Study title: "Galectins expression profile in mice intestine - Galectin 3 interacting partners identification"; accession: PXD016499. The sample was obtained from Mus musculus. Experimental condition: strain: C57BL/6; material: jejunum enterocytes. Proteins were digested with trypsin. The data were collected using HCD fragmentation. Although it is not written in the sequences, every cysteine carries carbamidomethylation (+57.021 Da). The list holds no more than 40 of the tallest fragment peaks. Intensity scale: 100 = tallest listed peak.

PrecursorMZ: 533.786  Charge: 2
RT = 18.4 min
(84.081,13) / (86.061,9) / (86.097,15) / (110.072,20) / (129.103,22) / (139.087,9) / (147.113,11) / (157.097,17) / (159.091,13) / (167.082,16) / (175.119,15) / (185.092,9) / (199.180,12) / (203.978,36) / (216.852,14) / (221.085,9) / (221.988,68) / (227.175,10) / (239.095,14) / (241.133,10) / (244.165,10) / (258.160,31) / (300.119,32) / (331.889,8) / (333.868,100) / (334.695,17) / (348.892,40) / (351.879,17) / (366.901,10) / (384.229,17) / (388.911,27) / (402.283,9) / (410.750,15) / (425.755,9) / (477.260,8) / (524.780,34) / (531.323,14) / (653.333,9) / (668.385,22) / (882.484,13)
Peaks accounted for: 147.113 -> y1, 402.283 -> y3, 531.323 -> y4, 668.385 -> y5, 334.695 -> y5^2, 384.229 -> y6^2, 882.484 -> y7, 477.260 -> y8^2, 185.092 -> b2, 300.119 -> b3, 129.103 -> y1-H2O, 167.082 -> b2-H2O, 86.061 -> a1, 157.097 -> a2, 524.780 -> p-H2O^2, 84.081 -> Imm-K-NH3, 110.072 -> Imm-H
First choice: (ac)-AADVHEVRK
P(correct): 85%
Other candidates: none
Mods: acetylation on the N-terminus; Backbone bonds with an ion: 7 of 8; Measured neutral mass: 1065.557 Da; Order taken from the database: V7-R8